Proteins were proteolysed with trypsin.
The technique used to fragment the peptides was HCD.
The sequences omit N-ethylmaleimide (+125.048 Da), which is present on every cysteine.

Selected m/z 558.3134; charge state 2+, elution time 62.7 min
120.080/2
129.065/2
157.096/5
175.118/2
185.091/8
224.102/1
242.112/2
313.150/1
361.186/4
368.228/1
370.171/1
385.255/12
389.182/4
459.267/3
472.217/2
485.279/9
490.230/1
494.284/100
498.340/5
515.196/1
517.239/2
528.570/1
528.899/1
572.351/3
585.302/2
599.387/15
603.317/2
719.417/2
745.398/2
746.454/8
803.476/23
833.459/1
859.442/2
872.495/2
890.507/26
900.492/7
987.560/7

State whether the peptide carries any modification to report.
No modifications to list.

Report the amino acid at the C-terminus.
Arginine, i.e. R.

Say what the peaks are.
mz,ion
120.080,immonium F
129.065,b2
157.096,int(PS-CO)
175.118,y1
185.091,int(PS)
224.102,int(PSG-H2O)
242.112,int(PSG)
313.150,b4
368.228,y3-NH3
370.171,b5
385.255,y3
389.182,int(PSGF)
485.279,y9-H2O²⁺
490.230,int(PSGFT)
494.284,y9²⁺
498.340,y4
517.239,b6
599.387,y5
746.454,y6
803.476,y7
872.495,y8-H2O
890.507,y8
987.560,y9

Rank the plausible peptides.
GAPSGFTIPIR
Reliability: confident
Competing matches: none

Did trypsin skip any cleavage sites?
No missed cleavages.

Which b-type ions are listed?
b2, b4, b5 and b6.

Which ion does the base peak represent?
The peak at m/z 494.284 comes from y9²⁺, that is, the last 9 residues (PSGFTIPIR), charge 2+.

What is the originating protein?
C-1-tetrahydrofolate synthase, cytoplasmic (RHTO0S_07e07536g, A0A061AZV7, Rhodotorula toruloides), residues 955 to 965 (shared; other genes: 2).